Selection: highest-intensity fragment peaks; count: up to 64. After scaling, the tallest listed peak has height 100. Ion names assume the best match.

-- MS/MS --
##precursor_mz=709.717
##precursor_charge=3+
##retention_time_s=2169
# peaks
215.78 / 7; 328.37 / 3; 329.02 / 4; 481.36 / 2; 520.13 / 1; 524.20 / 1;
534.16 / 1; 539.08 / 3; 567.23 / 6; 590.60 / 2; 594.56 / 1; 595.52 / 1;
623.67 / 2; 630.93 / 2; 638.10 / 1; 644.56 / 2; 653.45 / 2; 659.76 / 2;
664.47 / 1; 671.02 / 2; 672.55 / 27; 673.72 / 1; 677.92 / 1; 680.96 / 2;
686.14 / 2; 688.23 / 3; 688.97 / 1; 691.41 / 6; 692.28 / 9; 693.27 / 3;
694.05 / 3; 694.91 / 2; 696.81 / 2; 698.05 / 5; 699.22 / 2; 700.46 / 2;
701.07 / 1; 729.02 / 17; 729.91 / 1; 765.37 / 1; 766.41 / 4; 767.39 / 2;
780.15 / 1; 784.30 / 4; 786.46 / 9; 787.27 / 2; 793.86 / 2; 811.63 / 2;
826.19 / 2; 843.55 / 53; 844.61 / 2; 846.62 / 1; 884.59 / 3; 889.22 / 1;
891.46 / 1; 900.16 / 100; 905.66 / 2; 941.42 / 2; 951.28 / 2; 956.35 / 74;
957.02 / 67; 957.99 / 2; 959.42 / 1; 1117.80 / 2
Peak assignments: 215.78 b2, 329.02 b3, 567.23 y9++, 671.02 b6, 672.55 y11++, 729.02 y12++, 784.30 b7, 786.46 y13++, 843.55 y14++, 900.16 y15++, 956.35 y16++
What it could be:
* SQIINDLPLGRNM[+15.9949]EELIR	99%
Calculated monoisotopic mass: 2126.1154 Da; Matched intensity: 63%; Bonds covered: 7 of 17; Neutral mass: 2126.129 Da; Order not shown by the fragments: S1-Q2, P8-L9, G10-R18

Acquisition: Proteolysis was carried out with trypsin. How were the spectra acquired? On LTQ Orbitrap, using CID. Fragment masses are of low resolution, good to about 0.5 m/z.